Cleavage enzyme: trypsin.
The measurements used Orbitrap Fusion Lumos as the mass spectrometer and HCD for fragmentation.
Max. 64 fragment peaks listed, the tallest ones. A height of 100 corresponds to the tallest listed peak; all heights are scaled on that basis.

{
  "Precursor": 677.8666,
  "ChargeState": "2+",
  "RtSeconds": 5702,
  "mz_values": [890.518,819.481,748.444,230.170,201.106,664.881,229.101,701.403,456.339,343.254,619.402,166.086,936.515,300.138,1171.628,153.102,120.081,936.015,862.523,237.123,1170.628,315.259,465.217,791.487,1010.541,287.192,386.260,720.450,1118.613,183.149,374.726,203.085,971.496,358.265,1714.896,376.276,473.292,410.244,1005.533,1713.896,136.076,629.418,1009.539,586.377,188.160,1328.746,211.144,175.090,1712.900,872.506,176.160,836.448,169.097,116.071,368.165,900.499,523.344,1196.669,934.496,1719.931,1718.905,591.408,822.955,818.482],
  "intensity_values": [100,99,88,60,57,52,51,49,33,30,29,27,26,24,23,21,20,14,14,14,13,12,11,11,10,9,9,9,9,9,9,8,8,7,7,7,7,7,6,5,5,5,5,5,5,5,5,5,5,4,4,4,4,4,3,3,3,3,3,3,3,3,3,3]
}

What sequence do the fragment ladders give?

From precursor m/z 677.8666 and charge 2+, the neutral mass comes to 1353.719 Da.

In the y series, reading runs from the C-terminus and begins at water plus a proton (19.018):
y1 166.086: +147.068 = F
y2 237.123: +71.037 = A
y3 368.165: +131.042 = M
y4 465.217: +97.052 = P
Between the last y ion and the whole peptide (MH+): 889.51 = a gap that this step does not resolve

Beginning at a proton (1.007), read the b ions from the N-terminus:
b1 343.254: +342.247 = L/I with the terminal +229.16
b2 456.339: +113.085 = L/I
b3 619.402: +163.063 = Y
b4 748.444: +129.042 = E
b5 819.481: +71.037 = A
b6 890.518: +71.037 = A
b8 1118.613: +228.095 = a gap that may be D + L/I, or E + V, or M + P, or N + N (this step gives no order)
From the end of the b ladder to the whole peptide (MH+, less water): 218.10 = a gap that may be A + F (this step gives no order)

[TMT6plex]-LLYEAAPMAF is the matched peptide, and its calculated mass is 1353.721 Da. The ladders do not distinguish L from I.

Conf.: 99%
Interpreted peaks:
ion	m/z
F immonium	120.08
Y immonium	136.08
y(1)	166.09
internal AP	169.10
internal MA-CO	175.09
internal PM-CO	201.11
internal MA	203.09
internal PM	229.10
whole tag	230.17
y(2)	237.12
internal APM	300.14
a(1)	315.26
b(1)	343.25
y(3)	368.17
b(2)	456.34
y(4)	465.22
a(3)	591.41
b(3)	619.40
a(4)	720.45
b(4)	748.44
a(5)	791.49
b(5)	819.48
a(6)	862.52
b(6)-H2O	872.51
b(6)	890.52
b(8)	1118.61
b(9)-H2O	1171.63